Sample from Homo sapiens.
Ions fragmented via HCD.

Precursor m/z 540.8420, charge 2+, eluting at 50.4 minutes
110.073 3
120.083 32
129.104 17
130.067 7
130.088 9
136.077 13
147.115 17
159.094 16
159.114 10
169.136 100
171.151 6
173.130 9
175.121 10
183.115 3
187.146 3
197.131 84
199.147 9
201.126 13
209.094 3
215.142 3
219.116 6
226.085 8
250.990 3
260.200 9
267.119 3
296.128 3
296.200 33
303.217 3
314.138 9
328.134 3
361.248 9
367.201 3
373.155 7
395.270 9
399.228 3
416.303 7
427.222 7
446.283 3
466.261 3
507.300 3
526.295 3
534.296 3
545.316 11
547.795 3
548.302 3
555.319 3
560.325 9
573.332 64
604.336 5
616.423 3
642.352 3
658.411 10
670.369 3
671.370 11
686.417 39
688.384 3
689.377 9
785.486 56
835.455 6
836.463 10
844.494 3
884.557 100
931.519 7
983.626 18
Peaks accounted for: {"147.12": "y1", "260.20": "y2", "361.25": "y3", "573.33": "y5", "686.42": "y6", "785.49": "y7", "884.56": "y8", "983.63": "y9", "197.13": "b2", "296.20": "b3", "395.27": "b4", "129.10": "y1-H2O", "130.09": "y1-NH3", "555.32": "y5-H2O", "169.14": "a2", "171.15": "int(VV-CO)", "187.15": "int(TL-CO)", "199.15": "int(VV)", "215.14": "int(TL)", "296.13": "int(PDT-H2O)", "314.14": "int(PDT)", "427.22": "int(LPDT)"}
Suggested sequence: PVVVLPDTLK
Probability: 0.99
Molecular formula: C51H89N11O14
Mass error: +9.6 ppm
From protein: Interleukin-20 receptor subunit beta (IL20RB, Q6UXL0)
Position in protein: 267-276
Species: Homo sapiens